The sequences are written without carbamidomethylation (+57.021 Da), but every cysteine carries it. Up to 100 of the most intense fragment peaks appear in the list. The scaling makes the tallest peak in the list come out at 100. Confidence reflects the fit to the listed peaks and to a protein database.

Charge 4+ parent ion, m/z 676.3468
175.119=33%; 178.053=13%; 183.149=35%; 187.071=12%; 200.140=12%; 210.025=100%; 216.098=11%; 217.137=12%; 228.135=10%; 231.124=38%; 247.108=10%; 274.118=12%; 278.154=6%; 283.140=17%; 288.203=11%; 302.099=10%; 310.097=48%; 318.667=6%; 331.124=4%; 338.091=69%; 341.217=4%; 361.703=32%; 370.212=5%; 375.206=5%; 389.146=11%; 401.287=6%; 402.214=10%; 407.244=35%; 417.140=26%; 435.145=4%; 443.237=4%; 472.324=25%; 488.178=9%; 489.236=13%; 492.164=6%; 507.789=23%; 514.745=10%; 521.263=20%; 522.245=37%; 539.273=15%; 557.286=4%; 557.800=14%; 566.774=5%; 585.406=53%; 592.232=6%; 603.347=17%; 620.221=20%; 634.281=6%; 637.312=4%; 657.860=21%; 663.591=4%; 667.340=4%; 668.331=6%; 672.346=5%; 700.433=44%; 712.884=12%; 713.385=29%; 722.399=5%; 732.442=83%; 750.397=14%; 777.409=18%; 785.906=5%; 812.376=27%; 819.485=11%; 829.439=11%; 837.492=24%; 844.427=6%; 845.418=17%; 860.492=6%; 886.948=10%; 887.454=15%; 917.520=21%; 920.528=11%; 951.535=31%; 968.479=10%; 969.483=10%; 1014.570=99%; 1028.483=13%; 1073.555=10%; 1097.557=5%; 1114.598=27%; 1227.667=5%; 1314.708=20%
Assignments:
  585.41 y(5)
  700.43 y(6)
  175.12 y(1)
  951.54 y(8)
  713.39 y(12)-NH3^2
  1114.60 y(9)
  472.32 y(4)
  837.49 y(7)
  657.86 y(11)^2
  1314.71 y(11)
  777.41 y(13)-NH3^2
  539.27 b(4)-H2O
  887.45 y(15)^2 isotope
  750.40 b(6)-NH3
  557.80 y(9)^2
  489.24 int(PLYD)
  1028.48 b(8)-NH3
  712.88 y(12)-H2O^2
  274.12 b(2)-H2O
  829.44 y(14)^2
  288.20 y(2)
  819.49 y(7)-H2O
  402.21 b(3)-H2O
  968.48 y(16)^2
  886.95 y(15)^2
  514.75 b(8)-NH3^2
  1073.56 y(18)^2
  318.67 b(5)-H2O^2
  401.29 y(3)
  1227.67 y(10)
  1097.56 y(9)-NH3
  566.77 b(9)^2
  375.21 b(6)-H2O^2
  637.31 b(5)-NH3
  557.29 b(4)
  331.12 int(DSQ)
Peptide: QYKHPLYDSQQSLYNHDIALLR 0.99
Formula: C122H184N34O36; Error: -1.2 ppm; Backbone bonds with an ion: 16 of 21; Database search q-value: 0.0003; Taxon: Salmo salar; Observed mass: 2701.358 Da; Order taken from the database: Q1-H4, P5-L6

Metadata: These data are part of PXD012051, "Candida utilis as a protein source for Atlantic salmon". Organism: Salmo salar. Sample conditions: material: blood plasma. The protease here was trypsin. MS/MS acquired on Q Exactive.